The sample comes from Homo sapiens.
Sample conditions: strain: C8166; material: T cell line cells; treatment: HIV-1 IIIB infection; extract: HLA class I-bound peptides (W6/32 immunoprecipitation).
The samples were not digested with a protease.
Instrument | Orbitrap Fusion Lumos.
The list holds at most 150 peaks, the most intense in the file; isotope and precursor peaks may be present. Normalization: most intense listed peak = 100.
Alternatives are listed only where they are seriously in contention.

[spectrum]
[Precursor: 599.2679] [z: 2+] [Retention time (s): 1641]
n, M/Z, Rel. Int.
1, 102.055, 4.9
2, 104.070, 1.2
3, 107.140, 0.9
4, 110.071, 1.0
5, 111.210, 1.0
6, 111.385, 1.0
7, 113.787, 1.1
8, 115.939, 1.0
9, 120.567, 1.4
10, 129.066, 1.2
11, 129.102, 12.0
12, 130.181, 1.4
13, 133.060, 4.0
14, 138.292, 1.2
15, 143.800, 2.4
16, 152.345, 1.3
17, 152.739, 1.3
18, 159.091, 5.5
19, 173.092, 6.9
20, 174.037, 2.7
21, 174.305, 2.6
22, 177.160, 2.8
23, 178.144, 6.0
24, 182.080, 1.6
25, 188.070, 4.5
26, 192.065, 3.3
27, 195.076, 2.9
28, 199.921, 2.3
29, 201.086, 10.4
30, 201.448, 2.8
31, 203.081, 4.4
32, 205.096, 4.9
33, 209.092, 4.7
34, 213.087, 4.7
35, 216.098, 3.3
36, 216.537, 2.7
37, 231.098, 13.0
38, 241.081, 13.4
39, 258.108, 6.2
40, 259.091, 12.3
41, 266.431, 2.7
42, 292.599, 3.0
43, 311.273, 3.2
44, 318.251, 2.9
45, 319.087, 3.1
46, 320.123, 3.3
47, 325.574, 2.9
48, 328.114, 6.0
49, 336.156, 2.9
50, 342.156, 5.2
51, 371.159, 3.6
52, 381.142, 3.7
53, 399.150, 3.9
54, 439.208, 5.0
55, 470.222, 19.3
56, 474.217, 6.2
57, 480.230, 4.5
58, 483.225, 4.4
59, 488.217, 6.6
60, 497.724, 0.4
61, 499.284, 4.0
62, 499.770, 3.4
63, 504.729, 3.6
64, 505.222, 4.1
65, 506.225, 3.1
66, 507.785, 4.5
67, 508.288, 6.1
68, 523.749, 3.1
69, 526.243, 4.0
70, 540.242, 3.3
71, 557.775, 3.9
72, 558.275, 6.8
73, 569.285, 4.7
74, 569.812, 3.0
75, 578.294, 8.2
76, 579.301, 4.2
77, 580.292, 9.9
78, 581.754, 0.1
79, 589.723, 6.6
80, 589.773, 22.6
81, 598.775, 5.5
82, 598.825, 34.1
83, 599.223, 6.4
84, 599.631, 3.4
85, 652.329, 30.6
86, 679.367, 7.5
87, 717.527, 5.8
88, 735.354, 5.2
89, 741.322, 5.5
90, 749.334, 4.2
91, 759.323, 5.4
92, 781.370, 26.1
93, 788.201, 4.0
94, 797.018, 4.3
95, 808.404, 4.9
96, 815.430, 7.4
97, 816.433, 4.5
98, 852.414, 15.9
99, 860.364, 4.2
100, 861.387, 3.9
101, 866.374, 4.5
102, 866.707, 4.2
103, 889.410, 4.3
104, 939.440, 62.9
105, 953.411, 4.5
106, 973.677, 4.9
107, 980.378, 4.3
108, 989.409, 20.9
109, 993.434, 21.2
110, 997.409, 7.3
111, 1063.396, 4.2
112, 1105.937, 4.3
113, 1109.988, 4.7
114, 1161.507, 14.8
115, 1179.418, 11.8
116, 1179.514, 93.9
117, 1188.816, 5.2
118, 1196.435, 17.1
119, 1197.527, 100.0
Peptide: EESAEGRPHW (confidence 0.99)
PTMs: none
Formula: C51H72N16O18
Intensity explained: 39%
Bond coverage: 7 of 9
From protein: Interferon regulatory factor 2 (IRF2, P14316)
Stretches of unproven order: G6-R7
Matched peaks: y1+ +W at 205.10, y2+ +H at 342.16, y3+ +P at 439.21, y5+ +GR at 652.33, y6+ +E at 781.37, y7+ +A at 852.41, y8+ +S at 939.44, y8++ at 470.22, b2+ +EE at 259.09, b7+ at 759.32, b9+ +PH at 993.43, b2-H2O+ at 241.08, b3-H2O+ at 328.11, b4-H2O+ at 399.15, b7-H2O++ at 371.16, b9-H2O++ at 488.22, a1+ at 102.06, a2+ at 231.10, precursor+ at 1197.53, internal AEG at 258.11, immonium H at 110.07, immonium W at 159.09